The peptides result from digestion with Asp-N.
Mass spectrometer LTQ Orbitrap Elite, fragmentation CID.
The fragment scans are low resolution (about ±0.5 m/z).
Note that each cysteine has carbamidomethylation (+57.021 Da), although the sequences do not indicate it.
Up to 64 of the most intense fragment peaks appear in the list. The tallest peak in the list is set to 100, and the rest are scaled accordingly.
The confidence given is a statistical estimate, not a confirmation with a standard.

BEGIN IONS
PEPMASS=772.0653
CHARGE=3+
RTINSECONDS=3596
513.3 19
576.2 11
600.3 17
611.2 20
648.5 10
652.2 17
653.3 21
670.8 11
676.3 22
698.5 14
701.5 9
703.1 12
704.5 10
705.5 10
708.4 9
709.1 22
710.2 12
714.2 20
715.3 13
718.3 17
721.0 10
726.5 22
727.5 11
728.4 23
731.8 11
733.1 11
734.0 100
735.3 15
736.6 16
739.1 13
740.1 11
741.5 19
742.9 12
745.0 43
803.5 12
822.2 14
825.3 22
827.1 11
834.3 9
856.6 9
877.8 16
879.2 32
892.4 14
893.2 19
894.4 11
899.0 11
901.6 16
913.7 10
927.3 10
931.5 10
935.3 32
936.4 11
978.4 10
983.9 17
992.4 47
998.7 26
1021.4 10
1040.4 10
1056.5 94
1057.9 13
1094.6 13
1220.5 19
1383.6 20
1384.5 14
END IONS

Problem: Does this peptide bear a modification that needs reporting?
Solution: The answer is no.

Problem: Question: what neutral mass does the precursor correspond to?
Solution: 2313.174 Da [(m/z − 1.00728) × 3].

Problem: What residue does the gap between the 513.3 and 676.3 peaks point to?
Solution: Here the gap is 163.0, a match for tyrosine (Y) with its residue mass of 163.1.

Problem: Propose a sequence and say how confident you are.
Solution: DARVAYGCQQAYKMNILKKG
Confidence in the match: confident

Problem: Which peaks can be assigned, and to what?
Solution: 513.3 is b5, 676.3 is b6, 734.0 is y19^3+, 803.5 is y7, 879.2 is b15^2+, 901.6 is y15^2+, 931.5 is y8, 935.3 is b16^2+, 992.4 is b17^2+, 1021.4 is b9, 1056.5 is b18^2+, 1094.6 is y9, 1220.5 is b11, 1383.6 is b12, 1384.5 is b12 iso1